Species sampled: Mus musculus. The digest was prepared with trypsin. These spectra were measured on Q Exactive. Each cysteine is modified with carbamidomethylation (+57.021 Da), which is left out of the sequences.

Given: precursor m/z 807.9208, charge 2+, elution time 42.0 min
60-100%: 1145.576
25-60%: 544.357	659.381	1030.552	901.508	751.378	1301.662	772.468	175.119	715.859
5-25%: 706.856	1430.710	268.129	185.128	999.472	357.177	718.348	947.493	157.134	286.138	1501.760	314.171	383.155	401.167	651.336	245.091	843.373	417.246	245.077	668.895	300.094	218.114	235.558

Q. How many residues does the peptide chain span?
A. Its length is 13 residues.

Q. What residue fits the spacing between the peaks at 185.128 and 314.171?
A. The peaks are 129.043 apart, matching glutamate (E) with residue mass 129.043.

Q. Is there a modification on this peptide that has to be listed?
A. Yes. Modification entry: formylation on K4.

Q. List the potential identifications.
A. IAEK(fo)DEEIDQLKR
Probability: 90%

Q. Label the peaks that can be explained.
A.
mz,ion
157.13,a2
175.12,y1
185.13,b2
245.08,int. DE
268.13,int. EK(fo)-H2O
286.14,int. EK(fo)
314.17,b3
357.18,int. AEK(fo)
383.16,int. EK(fo)D-H2O
401.17,int. EK(fo)D
544.36,y4
651.34,y10(2+)
659.38,y5
706.86,y11-H2O(2+)
715.86,y11(2+)
751.38,y12(2+)
772.47,y6
843.37,b7
901.51,y7
1030.55,y8
1145.58,y9
1301.66,y10
1430.71,y11
1501.76,y12